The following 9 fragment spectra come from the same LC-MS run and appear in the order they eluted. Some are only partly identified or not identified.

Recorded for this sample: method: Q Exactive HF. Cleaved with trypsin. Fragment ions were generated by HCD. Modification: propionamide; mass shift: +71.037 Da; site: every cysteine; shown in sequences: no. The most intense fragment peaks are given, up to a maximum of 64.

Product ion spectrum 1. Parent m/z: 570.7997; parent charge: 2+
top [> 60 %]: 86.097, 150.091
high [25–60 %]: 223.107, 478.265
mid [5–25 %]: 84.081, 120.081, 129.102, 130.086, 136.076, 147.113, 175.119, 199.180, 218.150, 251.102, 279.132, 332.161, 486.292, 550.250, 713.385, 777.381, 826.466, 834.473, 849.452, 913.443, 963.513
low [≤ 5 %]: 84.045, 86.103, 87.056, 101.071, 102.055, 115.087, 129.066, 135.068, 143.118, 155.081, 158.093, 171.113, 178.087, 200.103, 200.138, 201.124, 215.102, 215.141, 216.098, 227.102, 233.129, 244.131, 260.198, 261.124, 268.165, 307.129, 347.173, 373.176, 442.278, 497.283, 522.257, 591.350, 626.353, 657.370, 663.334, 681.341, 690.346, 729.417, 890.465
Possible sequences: {"YE(+14.02)SGVIPYAK": "very low, 30%", "something else": "moderate, 70%"}
Labelled peaks: y1+ at 147.11, y2+ at 218.15, y4+ at 478.27, y5+ at 591.35, y8+ at 834.47, b2+ at 307.13, b5+ at 550.25, b6+ at 663.33, y1-H2O+ at 129.10, y1-NH3+ at 130.09, y2-H2O+ at 200.14, y2-NH3+ at 201.12, a2+ at 279.13, a5+ at 522.26, int SGV at 244.13, int PYA at 332.16, imm(K-NH3) at 84.08, imm(L/I) at 86.10, imm(Y) at 136.08

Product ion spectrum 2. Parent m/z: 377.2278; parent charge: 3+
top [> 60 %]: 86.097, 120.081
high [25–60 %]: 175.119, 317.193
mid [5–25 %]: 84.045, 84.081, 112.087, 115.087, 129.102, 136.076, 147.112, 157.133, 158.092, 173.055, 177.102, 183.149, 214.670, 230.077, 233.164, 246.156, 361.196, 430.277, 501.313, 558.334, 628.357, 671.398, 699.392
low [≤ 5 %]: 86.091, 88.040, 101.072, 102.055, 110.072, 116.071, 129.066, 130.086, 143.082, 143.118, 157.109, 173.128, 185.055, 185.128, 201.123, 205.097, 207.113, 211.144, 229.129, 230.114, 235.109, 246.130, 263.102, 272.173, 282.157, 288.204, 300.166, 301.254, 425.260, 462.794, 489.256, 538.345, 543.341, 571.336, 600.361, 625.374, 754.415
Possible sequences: {"GFRPLGALAAR selected as M+1": "very high, 99%"}
Labelled peaks: y1+ at 175.12, y2+ at 246.16, y3+ at 317.19, y4+ at 430.28, y5+ at 501.31, y6+ at 558.33, y9++ at 462.79, b2+ at 205.10, b3+ at 361.20, b5+ at 571.34, b6+ at 628.36, b7+ at 699.39, y1-H2O+ at 157.11, y1-NH3+ at 158.09, y2-NH3+ at 229.13, y3-NH3+ at 300.17, a2+ at 177.10, a5+ at 543.34, a6+ at 600.36, a7+ at 671.40, int GA-CO at 101.07, int AA-CO at 115.09, int GA at 129.07, int AA at 143.08, int AL-CO at 157.13, int PL-CO at 183.15, int AL at 185.13, int PL at 211.14, imm(L/I) at 86.10, imm(R-NH3) at 112.09, imm(F) at 120.08

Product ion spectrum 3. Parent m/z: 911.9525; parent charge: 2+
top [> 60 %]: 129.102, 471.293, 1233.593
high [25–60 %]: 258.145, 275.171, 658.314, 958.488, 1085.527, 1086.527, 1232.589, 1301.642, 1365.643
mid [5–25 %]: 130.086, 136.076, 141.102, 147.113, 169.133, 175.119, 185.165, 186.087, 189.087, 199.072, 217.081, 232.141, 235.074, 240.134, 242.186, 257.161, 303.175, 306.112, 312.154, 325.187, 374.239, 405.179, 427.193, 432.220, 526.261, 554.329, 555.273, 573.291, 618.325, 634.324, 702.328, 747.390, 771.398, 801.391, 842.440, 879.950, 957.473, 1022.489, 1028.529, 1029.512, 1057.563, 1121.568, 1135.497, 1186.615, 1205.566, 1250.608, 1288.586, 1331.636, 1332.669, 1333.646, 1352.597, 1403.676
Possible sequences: {"DTIKDEVM(+31.99)QIM(+15.99)PVQK": "high, 90%"}
Labelled peaks: y1+ at 147.11, y2+ at 275.17, y3+ at 374.24, y4+ at 471.29, y5+ at 618.33, y8+ at 1022.49, y9+ at 1121.57, y10+ at 1250.61, y11+ at 1365.64, b2+ at 217.08, b5+ at 573.29, b6+ at 702.33, b7+ at 801.39, b10+ at 1205.57, b11+ at 1352.60, y1-H2O+ at 129.10, y1-NH3+ at 130.09, y2-H2O+ at 257.16, y2-NH3+ at 258.15, y5-CH4SO+ at 554.33, y7-NH3+ at 842.44, y9-CH4SO+ at 1057.56, y10-CH4SO+ at 1186.62, y10-H2O+ at 1232.59, y10-NH3+ at 1233.59, y11-CH4SO+ at 1301.64, b2-H2O+ at 199.07, b3-H2O+ at 312.15, b5-H2O+ at 555.27, a2+ at 189.09, prec-CH4SO++ at 879.95, int IK at 242.19, int PVQ at 325.19, int M(+31.99)QI at 405.18

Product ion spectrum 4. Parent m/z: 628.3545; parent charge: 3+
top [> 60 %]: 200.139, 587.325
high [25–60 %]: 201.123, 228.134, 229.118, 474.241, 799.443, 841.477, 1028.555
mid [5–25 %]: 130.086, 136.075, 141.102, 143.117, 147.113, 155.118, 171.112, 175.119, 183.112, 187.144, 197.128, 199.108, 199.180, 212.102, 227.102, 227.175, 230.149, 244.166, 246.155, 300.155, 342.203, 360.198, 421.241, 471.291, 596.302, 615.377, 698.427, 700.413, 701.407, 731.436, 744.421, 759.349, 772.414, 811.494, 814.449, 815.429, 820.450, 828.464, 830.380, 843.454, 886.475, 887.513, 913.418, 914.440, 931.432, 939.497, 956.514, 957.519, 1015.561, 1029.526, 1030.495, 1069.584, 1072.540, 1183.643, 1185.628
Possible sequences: {"NILSK(+14.02)QLGSNNLLNNAR": "high, 85%", "something else": "very low, 15%"}
Labelled peaks: y1+ at 175.12, y2+ at 246.16, y3+ at 360.20, y4+ at 474.24, y5+ at 587.33, y6+ at 700.41, y7+ at 814.45, y10+ at 1072.54, y11+ at 1185.63, y15++ at 828.46, b2+ at 228.13, b6+ at 698.43, b7+ at 811.49, b10+ at 1069.58, b11+ at 1183.64, a2+ at 200.14, int LG-CO at 143.12, int LG at 171.11, int LS-H2O at 183.11, int IL-CO at 199.18, int LS at 201.12, int IL at 227.18, int SK(+14.02) at 230.15, int LSK(+14.02)Q at 471.29

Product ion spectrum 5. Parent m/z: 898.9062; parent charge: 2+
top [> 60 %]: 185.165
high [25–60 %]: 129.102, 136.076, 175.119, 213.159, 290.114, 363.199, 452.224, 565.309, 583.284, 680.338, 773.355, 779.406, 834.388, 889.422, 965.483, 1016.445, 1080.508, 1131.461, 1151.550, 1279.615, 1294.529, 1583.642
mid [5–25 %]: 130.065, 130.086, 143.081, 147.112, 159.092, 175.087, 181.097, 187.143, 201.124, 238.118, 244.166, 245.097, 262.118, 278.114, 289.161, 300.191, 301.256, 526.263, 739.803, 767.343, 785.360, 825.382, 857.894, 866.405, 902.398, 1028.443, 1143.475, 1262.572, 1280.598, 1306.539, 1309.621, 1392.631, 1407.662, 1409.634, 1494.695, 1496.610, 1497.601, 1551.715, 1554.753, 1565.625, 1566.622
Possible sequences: {"MP(+15.99)GSQQADWVDIYNR selected as M+1": "low, 55%", "M(+15.99)PGSQQADWVDIYNR selected as M+1": "low, 45%"}
The site of the modification is ambiguous.
Labelled peaks, taking the likeliest candidate: y1+ at 175.12, y2+ at 289.16, y3+ at 452.22, y4+ at 565.31, y5+ at 680.34, y6+ at 779.41, y7+ at 965.48, y8+ at 1080.51, y9+ at 1151.55, y10+ at 1279.62, y11+ at 1407.66, y12+ at 1494.70, y13+ at 1551.72, b2+ at 245.10, y10-NH3+ at 1262.57, imm(Y) at 136.08, imm(W) at 159.09

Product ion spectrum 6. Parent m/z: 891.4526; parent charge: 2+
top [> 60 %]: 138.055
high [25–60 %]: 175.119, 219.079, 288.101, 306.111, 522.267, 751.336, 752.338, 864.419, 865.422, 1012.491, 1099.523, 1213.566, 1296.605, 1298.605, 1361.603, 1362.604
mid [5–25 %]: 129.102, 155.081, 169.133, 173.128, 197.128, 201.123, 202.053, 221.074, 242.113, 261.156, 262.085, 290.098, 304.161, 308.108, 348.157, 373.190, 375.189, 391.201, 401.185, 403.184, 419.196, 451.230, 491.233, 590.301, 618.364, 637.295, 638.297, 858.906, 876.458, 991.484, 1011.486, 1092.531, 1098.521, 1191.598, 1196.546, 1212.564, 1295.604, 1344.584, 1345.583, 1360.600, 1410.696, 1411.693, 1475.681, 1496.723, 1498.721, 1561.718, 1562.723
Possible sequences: {"VPVFM(+15.99)VTN(+0.98)GGGSPFLNK selected as M+1": "low, 50%", "something else": "low, 50%"}
Labelled peaks: y2+ at 261.16, y5+ at 618.36, y9+ at 876.46, y10+ at 991.48, y11+ at 1092.53, y12+ at 1191.60, b2+ at 197.13, b5+ at 590.30, y1-H2O+ at 129.10, a2+ at 169.13

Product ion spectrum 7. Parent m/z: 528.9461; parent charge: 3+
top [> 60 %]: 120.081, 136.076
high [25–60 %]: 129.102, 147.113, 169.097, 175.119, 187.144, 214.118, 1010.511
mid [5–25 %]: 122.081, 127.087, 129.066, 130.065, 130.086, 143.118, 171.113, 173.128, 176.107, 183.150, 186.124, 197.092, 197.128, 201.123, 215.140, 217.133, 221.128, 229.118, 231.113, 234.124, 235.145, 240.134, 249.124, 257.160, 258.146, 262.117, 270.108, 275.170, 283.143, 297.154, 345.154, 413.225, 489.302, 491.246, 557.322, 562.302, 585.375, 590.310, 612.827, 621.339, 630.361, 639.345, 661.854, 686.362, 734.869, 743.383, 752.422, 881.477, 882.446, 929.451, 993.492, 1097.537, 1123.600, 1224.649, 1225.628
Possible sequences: no confident match

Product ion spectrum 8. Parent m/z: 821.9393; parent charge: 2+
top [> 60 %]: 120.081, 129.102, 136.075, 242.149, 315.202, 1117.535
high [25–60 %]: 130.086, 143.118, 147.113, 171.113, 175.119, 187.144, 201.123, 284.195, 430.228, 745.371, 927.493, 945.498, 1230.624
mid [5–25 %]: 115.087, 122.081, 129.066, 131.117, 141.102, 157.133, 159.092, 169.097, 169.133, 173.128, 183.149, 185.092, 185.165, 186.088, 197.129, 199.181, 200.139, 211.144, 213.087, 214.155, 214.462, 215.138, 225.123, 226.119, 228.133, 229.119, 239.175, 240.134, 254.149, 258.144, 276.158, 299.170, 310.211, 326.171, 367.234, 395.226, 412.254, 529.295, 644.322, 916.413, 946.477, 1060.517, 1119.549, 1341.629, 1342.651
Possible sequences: {"GIIQLGDSLTDVDPAK selected as M+1": "very high, 99%"}
Labelled peaks: y1+ at 147.11, y3+ at 315.20, y4+ at 430.23, y5+ at 529.30, y6+ at 644.32, y7+ at 745.37, y10+ at 1060.52, y11+ at 1117.54, y12+ at 1230.62, b2+ at 171.11, b3+ at 284.20, b4+ at 412.25, y1-H2O+ at 129.10, y1-NH3+ at 130.09, y2-H2O+ at 200.14, y2-NH3+ at 201.12, b4-NH3+ at 395.23, a2+ at 143.12, int QLG at 299.17

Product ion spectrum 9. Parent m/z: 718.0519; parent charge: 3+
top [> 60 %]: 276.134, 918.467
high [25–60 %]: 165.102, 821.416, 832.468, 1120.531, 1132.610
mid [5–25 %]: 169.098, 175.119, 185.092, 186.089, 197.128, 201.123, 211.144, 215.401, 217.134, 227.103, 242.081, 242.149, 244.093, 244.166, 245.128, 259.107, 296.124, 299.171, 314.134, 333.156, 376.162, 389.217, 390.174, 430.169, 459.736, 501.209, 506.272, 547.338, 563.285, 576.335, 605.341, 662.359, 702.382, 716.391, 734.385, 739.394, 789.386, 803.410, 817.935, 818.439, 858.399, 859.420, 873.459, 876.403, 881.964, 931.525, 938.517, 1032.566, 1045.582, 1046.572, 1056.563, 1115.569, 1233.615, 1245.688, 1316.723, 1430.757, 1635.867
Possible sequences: {"FQIQGFNAISNVGLDRFPK selected as M+1": "very high, 99%"}
Labelled peaks: y2+ at 244.17, y4+ at 547.34, y5+ at 662.36, y7+ at 832.47, y8+ at 931.53, y9+ at 1045.58, y10+ at 1132.61, y11+ at 1245.69, y12+ at 1316.72, y13+ at 1430.76, y15++ at 817.94, y16++ at 881.96, y17++ at 938.52, b2+ at 276.13, b3+ at 389.22, y10-NH3+ at 1115.57, y16-NH3++ at 873.46, b2-NH3+ at 259.11, int IQG at 299.17, int QGF at 333.16, int GFNA at 390.17, y15++ iso1 at 818.44